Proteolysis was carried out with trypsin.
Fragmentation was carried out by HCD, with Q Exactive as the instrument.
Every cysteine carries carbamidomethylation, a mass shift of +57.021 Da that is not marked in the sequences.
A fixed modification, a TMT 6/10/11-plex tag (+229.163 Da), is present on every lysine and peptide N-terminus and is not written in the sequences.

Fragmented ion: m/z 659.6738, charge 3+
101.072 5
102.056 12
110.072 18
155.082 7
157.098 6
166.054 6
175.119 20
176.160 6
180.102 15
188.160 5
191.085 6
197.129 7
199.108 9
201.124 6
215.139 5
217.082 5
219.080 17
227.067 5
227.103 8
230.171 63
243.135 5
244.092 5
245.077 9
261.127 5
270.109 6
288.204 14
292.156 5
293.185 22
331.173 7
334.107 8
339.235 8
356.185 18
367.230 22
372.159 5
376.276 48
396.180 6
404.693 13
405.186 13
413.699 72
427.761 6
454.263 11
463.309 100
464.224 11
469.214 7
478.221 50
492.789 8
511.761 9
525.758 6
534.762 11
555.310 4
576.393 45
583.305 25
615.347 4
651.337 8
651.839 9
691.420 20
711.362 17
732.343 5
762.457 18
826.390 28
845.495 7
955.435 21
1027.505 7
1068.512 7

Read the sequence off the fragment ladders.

Precursor m/z = 659.6738, charge = 3+, neutral mass = 1976.000 Da.

y-ion ladder, read starting at the C-terminus, from H2O plus a proton (19.018):
y1 376.276: +357.258 = K(+229.16)
y2 463.309: +87.033 = S
y3 576.393: +113.084 = L/I
y4 691.420: +115.027 = D
y5 762.457: +71.037 = A
Taking the last y ion from MH+ leaves 1214.55 = a gap, left open

b ladder (N-terminus first), start = proton (1.007):
b1 367.230: +366.223 = H with the terminal +229.16
b2 454.263: +87.033 = S
b3 583.305: +129.042 = E
b4 711.362: +128.057 = Q
b5 826.390: +115.028 = D
b6 955.435: +129.045 = E
b7 1068.512: +113.077 = L/I

b 1068.512 plus y 762.457 differs from the neutral mass plus two protons by 147.05 = M(+15.99)

HSEQDELM[Oxidation]ADISK is the matched peptide, and its calculated mass is 1975.993 Da. Note that the steps do not separate L from I.

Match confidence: 99%
What each peak is: 101.07 (immonium Q) | 102.06 (immonium E) | 110.07 (immonium H) | 191.09 (int(M[Oxidation]A-CO)) | 201.12 (int(IS)) | 215.14 (int(EL-CO)) | 217.08 (int(SE)) | 219.08 (int(M[Oxidation]A)) | 227.07 (int(DE-H2O)) | 230.17 (intact tag) | 243.14 (int(EL)) | 244.09 (int(QD)) | 245.08 (int(DE)) | 261.13 (int(LM[Oxidation])) | 292.16 (b3²⁺) | 334.11 (int(M[Oxidation]AD)) | 339.24 (a1) | 356.19 (b4²⁺) | 367.23 (b1) | 376.28 (y1) | 404.69 (b5-H2O²⁺) | 405.19 (b5-NH3²⁺) | 413.70 (b5²⁺) | 454.26 (b2) | 463.31 (y2) | 469.21 (b6-H2O²⁺) | 478.22 (b6²⁺) | 525.76 (b7-H2O²⁺) | 534.76 (b7²⁺) | 555.31 (a3) | 576.39 (y3) | 583.31 (b3) | 691.42 (y4) | 711.36 (b4) | 762.46 (y5) | 826.39 (b5) | 845.50 (y6-CH4SO) | 955.44 (b6) | 1068.51 (b7)